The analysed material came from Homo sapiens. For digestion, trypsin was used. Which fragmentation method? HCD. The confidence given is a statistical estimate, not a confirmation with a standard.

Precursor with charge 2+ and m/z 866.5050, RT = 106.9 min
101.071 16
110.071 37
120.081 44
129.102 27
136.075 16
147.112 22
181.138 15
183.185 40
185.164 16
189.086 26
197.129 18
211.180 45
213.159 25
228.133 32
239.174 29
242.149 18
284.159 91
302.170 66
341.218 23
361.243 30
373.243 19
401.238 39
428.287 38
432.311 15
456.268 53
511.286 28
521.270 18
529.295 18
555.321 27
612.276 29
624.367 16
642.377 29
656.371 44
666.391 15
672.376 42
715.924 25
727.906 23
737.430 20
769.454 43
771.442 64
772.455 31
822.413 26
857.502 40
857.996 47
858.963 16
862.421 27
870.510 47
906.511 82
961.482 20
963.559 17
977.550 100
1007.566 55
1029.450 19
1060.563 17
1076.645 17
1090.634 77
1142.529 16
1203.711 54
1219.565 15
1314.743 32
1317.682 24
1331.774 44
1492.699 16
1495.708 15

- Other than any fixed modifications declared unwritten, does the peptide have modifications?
  None.

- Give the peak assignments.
  147.112 y1 +K; 361.243 y3 +TL; 555.321 y5 +GH; 656.371 y6 +T; 769.454 y7 +L; 906.511 y8 +H; 977.550 y9 +A; 1090.634 y10 +L; 1203.711 y11 +L; 1331.774 y12 +Q; 666.391 y12^2+; 715.924 y13^2+ +V; 189.086 b2 +TS; 302.170 b3 +L; 401.238 b4 +V; 529.295 b5 +Q; 642.377 b6 +L; 963.559 b9 +LAH; 1076.645 b10 +L; 129.102 y1-18; 1314.743 y12-17; 284.159 b3-18; 511.286 b5-18; 624.367 b6-18; 727.906 b14-18^2+; 373.243 a4; 857.502 parent-18^2+; 857.996 parent-17^2+; 185.164 int(LV-28); 213.159 int(LV); 228.133 int(VQ); 242.149 int(QL); 341.218 int(LVQ); 101.071 immonium Q; 110.071 immonium H

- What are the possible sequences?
  1. TSLVQLLAHLTGHTLK - confident

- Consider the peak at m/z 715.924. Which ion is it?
  The peak at m/z 715.924 comes from y13^2+, that is, the last 13 residues (VQLLAHLTGHTLK), charge 2+.